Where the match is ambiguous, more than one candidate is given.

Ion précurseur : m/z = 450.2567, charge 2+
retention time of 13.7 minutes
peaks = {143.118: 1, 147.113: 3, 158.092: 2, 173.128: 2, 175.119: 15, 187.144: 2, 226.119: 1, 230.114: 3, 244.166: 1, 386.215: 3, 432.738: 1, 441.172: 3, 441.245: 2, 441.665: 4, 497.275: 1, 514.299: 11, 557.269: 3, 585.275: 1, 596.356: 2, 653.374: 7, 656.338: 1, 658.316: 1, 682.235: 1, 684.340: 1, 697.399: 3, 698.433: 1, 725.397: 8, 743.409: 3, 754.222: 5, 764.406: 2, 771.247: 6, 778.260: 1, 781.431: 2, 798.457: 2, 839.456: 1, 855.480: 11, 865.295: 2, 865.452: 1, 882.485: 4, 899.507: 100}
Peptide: TQRPLER (firm, 98%)
Modified residues: none
Molecular formula: C37H66N14O12
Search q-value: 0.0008
From protein: Envoplakin (EVPL, Q92817)
Species: Homo sapiens
Precursor neutral mass: 898.499 Da
Order not shown by the fragments: P4-L5
Fragment annotation: 158.092 (y1-NH3), 175.119 (y1), 230.114 (b2), 386.215 (b3), 497.275 (y4-NH3), 514.299 (y4), 596.356 (b5), 653.374 (y5-NH3), 697.399 (a6), 725.397 (b6), 781.431 (y6-NH3), 798.457 (y6), 899.507 (precursor)

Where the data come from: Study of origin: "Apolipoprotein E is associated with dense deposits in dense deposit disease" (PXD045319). The sample was obtained from Homo sapiens. Sample details: material: laser-microdissected glomeruli (FFPE kidney biopsy); clinical group: dense deposit disease. Protein digestion was performed with trypsin.